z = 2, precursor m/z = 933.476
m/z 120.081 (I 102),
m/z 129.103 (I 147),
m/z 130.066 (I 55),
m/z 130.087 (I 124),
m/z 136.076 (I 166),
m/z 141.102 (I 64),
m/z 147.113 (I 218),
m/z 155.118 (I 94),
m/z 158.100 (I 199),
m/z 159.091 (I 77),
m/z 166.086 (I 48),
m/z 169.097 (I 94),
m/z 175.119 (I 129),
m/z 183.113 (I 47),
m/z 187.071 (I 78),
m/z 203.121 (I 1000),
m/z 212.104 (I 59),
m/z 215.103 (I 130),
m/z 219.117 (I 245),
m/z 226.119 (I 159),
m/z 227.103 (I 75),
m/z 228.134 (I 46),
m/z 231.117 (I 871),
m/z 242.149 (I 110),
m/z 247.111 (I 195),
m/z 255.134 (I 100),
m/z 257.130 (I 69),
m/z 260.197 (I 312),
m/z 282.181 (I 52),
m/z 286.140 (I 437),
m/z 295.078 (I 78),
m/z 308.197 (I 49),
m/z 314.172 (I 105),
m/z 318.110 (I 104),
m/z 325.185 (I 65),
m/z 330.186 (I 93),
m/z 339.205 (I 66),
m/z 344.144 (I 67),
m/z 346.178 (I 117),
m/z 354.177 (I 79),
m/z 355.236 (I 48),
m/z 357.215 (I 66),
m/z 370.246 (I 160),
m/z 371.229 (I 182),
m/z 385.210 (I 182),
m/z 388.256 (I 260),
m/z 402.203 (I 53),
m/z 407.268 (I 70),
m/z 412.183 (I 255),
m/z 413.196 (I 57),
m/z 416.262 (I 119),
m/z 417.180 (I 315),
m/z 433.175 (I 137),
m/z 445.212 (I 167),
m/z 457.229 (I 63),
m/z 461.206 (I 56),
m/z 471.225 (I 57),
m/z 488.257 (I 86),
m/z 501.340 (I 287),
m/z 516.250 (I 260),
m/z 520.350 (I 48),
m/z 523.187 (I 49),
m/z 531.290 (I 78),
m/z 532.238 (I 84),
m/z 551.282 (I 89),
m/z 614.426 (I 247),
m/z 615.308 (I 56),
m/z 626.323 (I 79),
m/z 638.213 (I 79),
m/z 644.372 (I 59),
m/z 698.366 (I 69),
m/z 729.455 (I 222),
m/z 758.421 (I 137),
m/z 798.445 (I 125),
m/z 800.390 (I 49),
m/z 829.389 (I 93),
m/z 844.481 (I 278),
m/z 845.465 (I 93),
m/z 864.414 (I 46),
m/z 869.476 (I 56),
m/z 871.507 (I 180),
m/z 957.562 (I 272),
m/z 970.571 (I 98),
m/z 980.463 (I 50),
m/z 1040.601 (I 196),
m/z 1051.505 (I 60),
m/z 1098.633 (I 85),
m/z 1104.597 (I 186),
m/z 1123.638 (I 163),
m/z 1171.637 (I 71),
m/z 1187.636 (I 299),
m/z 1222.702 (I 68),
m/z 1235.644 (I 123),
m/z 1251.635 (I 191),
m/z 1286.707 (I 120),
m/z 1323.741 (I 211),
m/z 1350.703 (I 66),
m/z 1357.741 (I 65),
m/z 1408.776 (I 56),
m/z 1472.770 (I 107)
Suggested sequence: MVVDAVM(ox)M(ox)LDDLLQLK (secure, 99%)
Mods: oxidation on M7 and oxidation on M8
Formula: C80H140N18O26S3
Explained intensity: 55%
Protein: T-complex protein 1 subunit eta (CCT7, Q99832)
Location: 178-193
Taxon: Homo sapiens
Observed mass: 1864.937 Da
Interpreted peaks: 203.121 -> a2, 231.117 -> b2, 286.140 -> internal-VDA, 260.197 -> y2, 1187.636 -> y10-CH4SO, 501.340 -> y4, 844.481 -> y7, 957.562 -> y8, 388.256 -> y3, 516.250 -> b5, 614.426 -> y5, 729.455 -> y6, 147.113 -> y1, 1040.601 -> y9-CH4SO, 1251.635 -> y10, 1104.597 -> y9, 385.210 -> internal-VVDA, 371.229 -> y3-NH3, 445.212 -> b4, 370.246 -> y3-H2O, 129.103 -> y1-H2O, 433.175 -> internal-DAVM(ox), 130.087 -> y1-NH3, 1286.707 -> y11-CH4SO, 1472.770 -> y13-CH4SO, 314.172 -> internal-VVD, 330.186 -> b3, 488.257 -> a5, 626.323 -> y10++, 344.144 -> internal-LDD, 1350.703 -> y11, 1357.741 -> y12-CH4SO, 457.229 -> internal-LDDL, 523.187 -> internal-M(ox)M(ox)LD, 355.236 -> internal-LLQ

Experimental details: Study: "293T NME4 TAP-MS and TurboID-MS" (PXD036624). organism=Homo sapiens. Sample conditions: strain: HEK293T; material: cells; treatment: bait: NME4. The peptides come from proteins digested with trypsin. Peptides were fragmented with HCD and the spectra were recorded on Q Exactive HF.